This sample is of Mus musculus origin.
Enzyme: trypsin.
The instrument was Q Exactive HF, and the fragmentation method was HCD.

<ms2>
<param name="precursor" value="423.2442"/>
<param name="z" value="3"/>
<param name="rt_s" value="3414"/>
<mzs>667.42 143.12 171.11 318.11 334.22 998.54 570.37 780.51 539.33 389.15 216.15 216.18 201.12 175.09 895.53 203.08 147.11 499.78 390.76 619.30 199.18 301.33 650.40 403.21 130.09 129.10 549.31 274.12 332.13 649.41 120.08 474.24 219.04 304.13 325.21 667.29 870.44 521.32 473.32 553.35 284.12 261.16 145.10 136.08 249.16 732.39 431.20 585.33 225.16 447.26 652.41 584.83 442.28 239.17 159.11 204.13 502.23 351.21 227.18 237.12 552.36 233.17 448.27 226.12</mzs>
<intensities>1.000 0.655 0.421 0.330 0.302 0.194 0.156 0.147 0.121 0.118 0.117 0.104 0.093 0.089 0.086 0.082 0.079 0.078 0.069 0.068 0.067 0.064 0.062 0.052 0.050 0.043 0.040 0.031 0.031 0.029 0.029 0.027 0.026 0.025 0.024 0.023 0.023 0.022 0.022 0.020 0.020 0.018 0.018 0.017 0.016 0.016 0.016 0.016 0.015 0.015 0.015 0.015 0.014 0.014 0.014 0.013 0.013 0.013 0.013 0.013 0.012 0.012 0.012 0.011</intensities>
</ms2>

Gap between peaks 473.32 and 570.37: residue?
The interval measures 97.05 and matches proline (P), residue mass 97.05.

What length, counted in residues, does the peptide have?
Length: 12 residues.

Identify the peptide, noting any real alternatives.
VAVCDIPPRGLK, 0.99

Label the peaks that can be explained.
129.10 y1-H2O | 130.09 y1-NH3 | 143.12 a2 | 147.11 y1 | 159.11 y3++ | 171.11 b2 | 175.09 int VC-CO | 203.08 int VC | 219.04 int CD | 274.12 int AVC | 318.11 int VCD | 332.13 int CDI | 334.22 y6++ | 351.21 int PPR | 389.15 int AVCD | 390.76 y7++ | 431.20 int VCDI | 448.27 y8++ | 473.32 y4 | 499.78 y9++ | 521.32 int PPRGL | 549.31 y10++ | 553.35 y5-NH3 | 570.37 y5 | 584.83 y11++ | 585.33 y11++ isotope | 650.40 y6-NH3 | 667.42 y6 | 780.51 y7 | 895.53 y8 | 998.54 y9